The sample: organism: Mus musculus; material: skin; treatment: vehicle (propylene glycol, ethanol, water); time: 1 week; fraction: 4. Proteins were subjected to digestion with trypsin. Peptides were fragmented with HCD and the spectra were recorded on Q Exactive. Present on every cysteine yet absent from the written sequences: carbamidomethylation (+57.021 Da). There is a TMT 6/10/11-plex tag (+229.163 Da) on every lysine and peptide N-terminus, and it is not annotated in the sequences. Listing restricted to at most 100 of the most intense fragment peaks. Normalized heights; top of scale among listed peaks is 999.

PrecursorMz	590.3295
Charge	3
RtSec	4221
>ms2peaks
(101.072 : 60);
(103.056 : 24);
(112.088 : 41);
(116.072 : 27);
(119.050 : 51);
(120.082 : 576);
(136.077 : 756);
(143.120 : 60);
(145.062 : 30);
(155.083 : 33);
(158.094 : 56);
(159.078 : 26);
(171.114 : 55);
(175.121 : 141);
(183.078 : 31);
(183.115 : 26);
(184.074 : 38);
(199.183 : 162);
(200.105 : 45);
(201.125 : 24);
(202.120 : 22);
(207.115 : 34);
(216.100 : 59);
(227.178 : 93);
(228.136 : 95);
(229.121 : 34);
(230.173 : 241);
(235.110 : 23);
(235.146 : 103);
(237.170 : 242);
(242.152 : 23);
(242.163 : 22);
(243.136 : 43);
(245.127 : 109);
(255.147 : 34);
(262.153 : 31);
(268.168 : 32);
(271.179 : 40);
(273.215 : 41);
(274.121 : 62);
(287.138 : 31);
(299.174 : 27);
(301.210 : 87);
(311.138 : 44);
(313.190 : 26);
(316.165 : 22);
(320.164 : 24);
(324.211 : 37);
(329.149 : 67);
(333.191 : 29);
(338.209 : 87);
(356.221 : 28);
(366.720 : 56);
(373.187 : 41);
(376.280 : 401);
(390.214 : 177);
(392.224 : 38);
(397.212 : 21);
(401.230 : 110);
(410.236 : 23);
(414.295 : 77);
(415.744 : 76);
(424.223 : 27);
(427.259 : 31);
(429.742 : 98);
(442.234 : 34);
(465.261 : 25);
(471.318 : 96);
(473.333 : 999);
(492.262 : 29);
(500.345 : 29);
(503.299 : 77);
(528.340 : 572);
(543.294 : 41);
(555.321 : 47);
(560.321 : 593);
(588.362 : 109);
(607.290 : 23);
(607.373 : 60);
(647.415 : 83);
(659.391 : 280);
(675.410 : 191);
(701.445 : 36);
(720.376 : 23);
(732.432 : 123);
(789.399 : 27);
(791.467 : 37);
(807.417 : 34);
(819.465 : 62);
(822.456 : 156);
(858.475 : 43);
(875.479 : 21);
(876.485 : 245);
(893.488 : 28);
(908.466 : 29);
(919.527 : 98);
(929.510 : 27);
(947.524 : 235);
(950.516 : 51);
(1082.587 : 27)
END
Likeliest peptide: ALGGFGSGAYVGLGASR - 99%
PTMs: only the fixed ones
Precursor error: +11.1 ppm
Share of listed intensity explained: 60%
Protein match: Keratin, type II cytoskeletal 79 (Krt79, Q8VED5)
Stretches of unproven order: none
Peak labels: 175.121 y1; 262.153 y2; 333.191 y3; 390.214 y4; 503.299 y5; 560.321 y6; 659.391 y7; 822.456 y8; 893.488 y9; 950.516 y10; 301.210 b1; 414.295 b2; 471.318 b3; 528.340 b4; 675.410 b5; 732.432 b6; 819.465 b7; 876.485 b8; 947.524 b9; 158.094 y1-17; 245.127 y2-17; 316.165 y3-17; 373.187 y4-17; 543.294 y6-17; 875.479 y9-18; 858.475 b8-18; 929.510 b9-18; 273.215 a1; 500.345 a4; 647.415 a5; 791.467 a7; 919.527 a9; 143.120 internal-LG-28; 145.062 internal-GS; 159.078 internal-AS; 171.114 internal-LG; 207.115 internal-AY-28; 216.100 internal-SGA; 228.136 internal-LGG; 235.110 internal-AY; 242.152 internal-LGA; 299.174 internal-GLGA; 320.164 internal-YVG; 112.088 R-17 immonium; 120.082 F immonium; 136.077 Y immonium; 230.173 intact tag